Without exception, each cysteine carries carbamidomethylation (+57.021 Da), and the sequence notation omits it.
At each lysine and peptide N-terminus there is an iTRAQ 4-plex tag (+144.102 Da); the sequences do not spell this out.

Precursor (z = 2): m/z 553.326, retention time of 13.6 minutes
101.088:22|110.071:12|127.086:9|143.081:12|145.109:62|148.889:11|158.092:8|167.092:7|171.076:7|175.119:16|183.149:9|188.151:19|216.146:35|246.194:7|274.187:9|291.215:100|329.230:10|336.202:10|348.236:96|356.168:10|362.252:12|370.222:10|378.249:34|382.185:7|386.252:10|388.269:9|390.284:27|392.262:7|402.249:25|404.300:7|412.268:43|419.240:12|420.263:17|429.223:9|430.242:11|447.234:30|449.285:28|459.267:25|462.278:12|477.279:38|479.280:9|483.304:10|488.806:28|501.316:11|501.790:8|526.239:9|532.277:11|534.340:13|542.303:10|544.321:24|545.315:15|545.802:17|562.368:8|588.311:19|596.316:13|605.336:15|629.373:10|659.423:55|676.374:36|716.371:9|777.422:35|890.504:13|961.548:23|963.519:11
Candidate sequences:
  AITAQEGK (prob. 99%)
Mods: only the fixed ones | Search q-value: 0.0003 | Protein match: Spectrin alpha chain, erythrocytic 1 (SPTA1, P02549) | Protein's organism: Homo sapiens | Neutral mass: 1104.637 Da | Stretches of unproven order: none
Assigned peaks:
ion	m/z
intact tag	145.109
a1	188.151
b1	216.146
y1-NH3	274.187
y1	291.215
b2	329.230
y2	348.236
b3-H2O	412.268
y3-H2O	459.267
y3	477.279
b4-H2O	483.304
b4	501.316
prec-H2O 2+	544.321
y4-NH3	588.311
y4	605.336
b5	629.373
y5	676.374
y6	777.422
y7	890.504

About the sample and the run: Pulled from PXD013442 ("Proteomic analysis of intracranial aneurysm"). The biological source of the sample is Homo sapiens. Sample conditions: material: brain vessel tissue; groups in itraq mix: control and three intracranial aneurysm subgroups (pooled). The proteins were cleaved with trypsin. Spectra were recorded on LTQ Orbitrap using HCD fragmentation.